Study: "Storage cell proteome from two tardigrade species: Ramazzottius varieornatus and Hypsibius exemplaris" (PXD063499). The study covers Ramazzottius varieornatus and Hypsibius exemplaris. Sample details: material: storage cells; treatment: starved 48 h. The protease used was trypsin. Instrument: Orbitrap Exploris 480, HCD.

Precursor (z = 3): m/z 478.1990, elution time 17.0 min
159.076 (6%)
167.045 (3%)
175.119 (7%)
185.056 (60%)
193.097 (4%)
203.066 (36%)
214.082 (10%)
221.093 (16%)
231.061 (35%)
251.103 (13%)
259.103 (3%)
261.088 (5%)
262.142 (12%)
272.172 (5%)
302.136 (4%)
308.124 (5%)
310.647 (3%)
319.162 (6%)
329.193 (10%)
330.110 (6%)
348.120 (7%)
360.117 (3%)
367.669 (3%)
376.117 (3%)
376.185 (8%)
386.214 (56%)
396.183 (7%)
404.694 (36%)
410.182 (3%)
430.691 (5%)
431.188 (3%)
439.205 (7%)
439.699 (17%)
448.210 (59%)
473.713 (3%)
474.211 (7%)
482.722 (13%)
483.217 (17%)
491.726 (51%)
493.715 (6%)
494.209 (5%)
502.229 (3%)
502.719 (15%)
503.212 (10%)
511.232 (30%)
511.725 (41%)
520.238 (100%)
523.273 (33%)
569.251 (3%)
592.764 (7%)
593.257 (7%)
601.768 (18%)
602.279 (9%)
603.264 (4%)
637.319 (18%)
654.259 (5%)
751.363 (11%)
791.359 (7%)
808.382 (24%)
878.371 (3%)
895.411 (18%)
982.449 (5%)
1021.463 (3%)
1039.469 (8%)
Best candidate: DDYGSSGNNHGGPR (99%)
Mods: none
Chemical formula: C56H81N21O24
Explained intensity: 79%
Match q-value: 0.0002
Order taken from the database: none
Fragment ions: y1 (175.119), int(YG-CO) (193.097), a2 (203.066), int(YG) (221.093), b2 (231.061), int(SGN) (259.103), y5 2+ (262.142), y2 (272.172), int(YGS) (308.124), y6-NH3 2+ (310.647), y6 2+ (319.162), y3 (329.193), y7-NH3 2+ (367.669), b3-H2O (376.117), y7 2+ (376.185), y4 (386.214), y8-NH3 2+ (396.183), y8 2+ (404.694), y9-H2O 2+ (439.205), y9-NH3 2+ (439.699), y9 2+ (448.210), y10-H2O 2+ (482.722), y10-NH3 2+ (483.217), y10 2+ (491.726), y11-H2O 2+ (511.232), y11-NH3 2+ (511.725), y11 2+ (520.238), y5 (523.273), y12-H2O 2+ (592.764), y12-NH3 2+ (593.257), y12 2+ (601.768), y6 (637.319), y7 (751.363), y8-NH3 (791.359), y8 (808.382), y9 (895.411), y10 (982.449), y11-H2O (1021.463), y11 (1039.469)